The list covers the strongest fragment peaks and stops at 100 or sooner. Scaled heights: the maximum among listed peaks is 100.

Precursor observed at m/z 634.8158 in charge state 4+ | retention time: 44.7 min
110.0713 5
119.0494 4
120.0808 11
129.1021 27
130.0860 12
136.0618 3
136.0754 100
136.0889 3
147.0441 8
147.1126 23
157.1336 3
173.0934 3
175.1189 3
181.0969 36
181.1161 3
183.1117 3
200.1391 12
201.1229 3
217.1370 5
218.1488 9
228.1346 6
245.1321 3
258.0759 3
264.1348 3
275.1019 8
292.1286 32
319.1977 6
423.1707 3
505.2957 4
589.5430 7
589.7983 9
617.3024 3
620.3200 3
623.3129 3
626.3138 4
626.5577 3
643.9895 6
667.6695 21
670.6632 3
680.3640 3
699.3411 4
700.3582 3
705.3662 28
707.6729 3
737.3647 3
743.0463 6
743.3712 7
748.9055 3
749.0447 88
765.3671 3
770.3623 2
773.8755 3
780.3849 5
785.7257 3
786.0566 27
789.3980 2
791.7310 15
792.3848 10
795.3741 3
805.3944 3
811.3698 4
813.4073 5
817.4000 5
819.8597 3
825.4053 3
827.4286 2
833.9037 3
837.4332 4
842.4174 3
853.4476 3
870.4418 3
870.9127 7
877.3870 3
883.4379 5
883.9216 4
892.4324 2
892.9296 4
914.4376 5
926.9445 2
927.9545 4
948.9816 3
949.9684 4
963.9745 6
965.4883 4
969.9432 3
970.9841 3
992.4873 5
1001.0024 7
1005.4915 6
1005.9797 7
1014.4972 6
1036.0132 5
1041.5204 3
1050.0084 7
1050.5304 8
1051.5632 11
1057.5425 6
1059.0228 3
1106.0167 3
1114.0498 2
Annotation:
mz,ion
110.0713,H immonium
120.0808,F immonium
129.1021,y1-H2O
130.0860,y1-NH3
136.0754,Y immonium
147.1126,y1
173.0934,TA internal
200.1391,y2-H2O
201.1229,y2-NH3
217.1370,ML-CO internal
218.1488,y2
245.1321,ML internal
264.1348,a2
275.1019,b2-NH3
292.1286,b2
319.1977,y3
423.1707,b3
505.2957,y5
620.3200,y6
643.9895,y16^3+
667.6695,y17^3+
705.3662,y18^3+
749.0447,y19^3+
765.3671,y13-NH3^2+
773.8755,y13^2+
791.7310,y20^3+
833.9037,y14-NH3^2+
842.4174,y14^2+
883.4379,y15-NH3^2+
892.9296,b14-NH3^2+
949.9684,b15-H2O^2+
965.4883,y16^2+
992.4873,y17-NH3^2+
1001.0024,y17^2+
1057.5425,y18^2+
1114.0498,y19-H2O^2+
Candidates, best first:
1. YQMLAFVHRLPC[+57.0215]REDDSVTAK - 0.99
Modifications: carbamidomethylation on C12
Formula: C110H174N32O33S2
Calculated mass: 2535.2362 Da
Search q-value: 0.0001
Order not shown by the fragments: F6-V7, R9-D15, S17-V18

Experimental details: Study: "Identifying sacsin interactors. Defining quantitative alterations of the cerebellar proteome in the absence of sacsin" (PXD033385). The study's record names Homo sapiens and Mus musculus. Experimental condition: strain: C57BL/6; material: cerebellum; genotype: wild type; extract: whole tissue lysate (8 M urea); method: Orbitrap Exploris 480. Proteins were proteolysed with trypsin. Precursors were fragmented using HCD.